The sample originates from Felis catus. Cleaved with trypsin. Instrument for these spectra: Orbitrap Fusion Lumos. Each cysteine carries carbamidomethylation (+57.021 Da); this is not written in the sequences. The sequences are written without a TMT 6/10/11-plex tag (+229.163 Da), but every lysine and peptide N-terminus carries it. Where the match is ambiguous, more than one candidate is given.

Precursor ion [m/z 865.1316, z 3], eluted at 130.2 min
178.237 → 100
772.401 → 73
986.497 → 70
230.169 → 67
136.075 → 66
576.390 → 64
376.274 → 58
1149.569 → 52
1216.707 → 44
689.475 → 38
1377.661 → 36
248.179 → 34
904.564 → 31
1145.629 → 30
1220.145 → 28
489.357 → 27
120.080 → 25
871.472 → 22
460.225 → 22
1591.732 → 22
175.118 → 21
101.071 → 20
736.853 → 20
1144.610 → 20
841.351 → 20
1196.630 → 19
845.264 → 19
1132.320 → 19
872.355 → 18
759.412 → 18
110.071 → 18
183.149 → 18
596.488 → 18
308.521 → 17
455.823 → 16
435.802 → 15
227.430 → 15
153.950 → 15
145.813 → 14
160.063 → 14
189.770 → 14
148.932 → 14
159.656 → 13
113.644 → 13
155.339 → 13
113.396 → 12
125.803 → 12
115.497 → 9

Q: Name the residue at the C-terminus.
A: Lysine [K].

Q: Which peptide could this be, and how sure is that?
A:
* DDIAQVDYVEPSQNTISLK [99%]

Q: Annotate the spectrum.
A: 772.401: b5+, 986.497: b7+, 230.169: cleaved tag, 136.075: imm. Y, 576.390: y3+, 376.274: y1+, 1149.569: b8+, 1216.707: y9+, 689.475: y4+, 1377.661: b10+, 904.564: y6+, 489.357: y2+, 871.472: b6+, 460.225: b2+, 101.071: imm. Q